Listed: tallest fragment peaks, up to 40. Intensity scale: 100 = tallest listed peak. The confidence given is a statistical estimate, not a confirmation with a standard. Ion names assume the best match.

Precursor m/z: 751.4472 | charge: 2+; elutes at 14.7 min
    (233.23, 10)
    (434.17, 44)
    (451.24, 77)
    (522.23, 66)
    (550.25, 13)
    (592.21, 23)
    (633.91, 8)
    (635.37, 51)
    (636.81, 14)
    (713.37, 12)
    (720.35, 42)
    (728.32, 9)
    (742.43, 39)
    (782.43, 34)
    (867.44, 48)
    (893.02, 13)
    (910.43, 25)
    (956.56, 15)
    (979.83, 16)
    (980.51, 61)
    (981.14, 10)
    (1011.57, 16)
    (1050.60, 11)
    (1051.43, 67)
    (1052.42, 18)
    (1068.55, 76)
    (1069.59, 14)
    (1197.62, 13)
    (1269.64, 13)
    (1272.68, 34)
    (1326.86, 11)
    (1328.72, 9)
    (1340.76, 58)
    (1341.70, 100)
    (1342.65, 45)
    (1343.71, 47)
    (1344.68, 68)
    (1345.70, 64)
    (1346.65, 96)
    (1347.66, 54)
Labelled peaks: y1 (451.24) | y7 (1068.55) | b7 (1051.43) | y2 (522.23) | b6 (980.51) | y3 (635.37) | b5 (867.44) | b1 (434.17) | b4 (720.35) | p-H2O++ (742.43) | y4 (782.43) | y5 (910.43) | b3 (592.21) | b7 iso1 (1052.42) | y6 (1011.57) | y7 iso1 (1069.59) | y7-H2O (1050.60)
Top candidate: (+304.21)-EGTQFLAK(+304.21) (prob. 0.99)
PTMs: an iTRAQ 8-plex tag on the N-terminus and an iTRAQ 8-plex tag on K8
Chemical formula: C54[13C]14H112N16[15N]2O19
Precursor mass error: +2.5 ppm
Intensity explained: 49%
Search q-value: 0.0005
Species: Saccharomyces cerevisiae
Neutral mass: 1500.880 Da
Stretches of unproven order: none

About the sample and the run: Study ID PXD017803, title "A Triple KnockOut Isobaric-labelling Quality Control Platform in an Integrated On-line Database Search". Sample from Saccharomyces cerevisiae. The peptides come from proteins digested with trypsin. These are CID spectra. The fragment scans are low resolution (about ±0.5 m/z).